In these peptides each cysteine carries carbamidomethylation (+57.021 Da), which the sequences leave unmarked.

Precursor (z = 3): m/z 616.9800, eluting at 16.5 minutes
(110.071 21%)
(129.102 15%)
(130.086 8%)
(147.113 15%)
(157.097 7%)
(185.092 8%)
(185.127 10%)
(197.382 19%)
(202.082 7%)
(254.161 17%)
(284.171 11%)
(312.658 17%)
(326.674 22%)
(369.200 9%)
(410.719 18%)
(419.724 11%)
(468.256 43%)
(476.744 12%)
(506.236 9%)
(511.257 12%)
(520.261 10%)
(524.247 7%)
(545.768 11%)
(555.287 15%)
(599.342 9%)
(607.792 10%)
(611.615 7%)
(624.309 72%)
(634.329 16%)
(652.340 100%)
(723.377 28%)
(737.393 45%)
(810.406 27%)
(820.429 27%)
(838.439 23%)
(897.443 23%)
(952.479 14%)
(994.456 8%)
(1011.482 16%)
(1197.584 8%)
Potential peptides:
  PRPSADLTNSSAPSPSHK [99%]
Elemental formula: C77H125N25O28 | Mass error: +3.0 ppm | Intensity explained: 90% | Cleavages seen: 12 of 17 | Species: Homo sapiens
Explained peaks:
- 110.071: imm. H
- 129.102: y1-H2O
- 130.086: y1-NH3
- 147.113: y1
- 157.097: int. PS-CO
- 185.092: int. PS
- 202.082: int. NS
- 254.161: b2
- 284.171: y2
- 312.658: b6^2
- 326.674: y6^2
- 369.200: b7^2
- 410.719: b8-H2O^2
- 419.724: b8^2
- 468.256: y4
- 476.744: b9^2
- 506.236: int. PSPSH
- 511.257: b10-H2O^2
- 520.261: b10^2
- 555.287: y5
- 624.309: b6
- 634.329: y6-H2O
- 652.340: y6
- 723.377: y7
- 737.393: b7
- 810.406: y8
- 820.429: b8-H2O
- 838.439: b8
- 897.443: y9
- 952.479: b9
- 994.456: y10-NH3
- 1011.482: y10
- 1197.584: b12

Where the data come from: Organism: Homo sapiens. Sample details: strain: HEK293; material: cells; extract: total proteome; method: SILAC labelling; fraction: 02. The peptides come from proteins digested with trypsin. Fragmentation by HCD.